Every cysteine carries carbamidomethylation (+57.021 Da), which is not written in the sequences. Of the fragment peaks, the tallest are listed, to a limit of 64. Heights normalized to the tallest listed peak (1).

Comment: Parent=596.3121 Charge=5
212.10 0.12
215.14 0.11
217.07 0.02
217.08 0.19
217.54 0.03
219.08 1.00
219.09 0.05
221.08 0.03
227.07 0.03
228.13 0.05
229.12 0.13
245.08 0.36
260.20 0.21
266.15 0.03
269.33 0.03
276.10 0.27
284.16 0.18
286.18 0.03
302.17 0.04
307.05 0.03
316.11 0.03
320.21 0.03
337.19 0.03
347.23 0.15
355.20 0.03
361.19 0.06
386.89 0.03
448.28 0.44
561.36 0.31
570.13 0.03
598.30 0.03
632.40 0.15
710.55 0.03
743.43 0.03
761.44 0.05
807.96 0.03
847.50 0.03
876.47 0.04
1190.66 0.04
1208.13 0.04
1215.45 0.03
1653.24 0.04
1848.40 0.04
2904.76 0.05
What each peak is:
260.20 y2 +IK
347.23 y3 +S
448.28 y4 +T
561.36 y5 +I
632.40 y6 +A
761.44 y7 +E
876.47 y8 +D
219.08 b2 +M[+15.9949]A
276.10 b3 +G
743.43 y7-H2O
212.10 b3-CH4SO
215.14 int(IT)
217.08 int(DE-CO)
227.07 int(DE-H2O)
228.13 int(GLG)
229.12 int(LD)
245.08 int(DE)
284.16 int(ITS-H2O)
286.18 int(AIT)
302.17 int(ITS)
316.11 int(DEA)
Possible identities: {"M[+15.9949]AGLGLYGHYVRPHVGTYLDEAITSIK": "highly likely, 90%"}
Chemical formula: C135H209N35O39S
Intensity explained: 83%
Bond coverage: 9 of 26
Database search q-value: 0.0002
Precursor neutral mass: 2976.524 Da
Order taken from the database: M1-A2, L4-L19, I26-K27

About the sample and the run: Sample details: organism: Vibrio anguillarum. The enzyme used for digestion was trypsin. MS/MS on Q Exactive, fragmentation by HCD.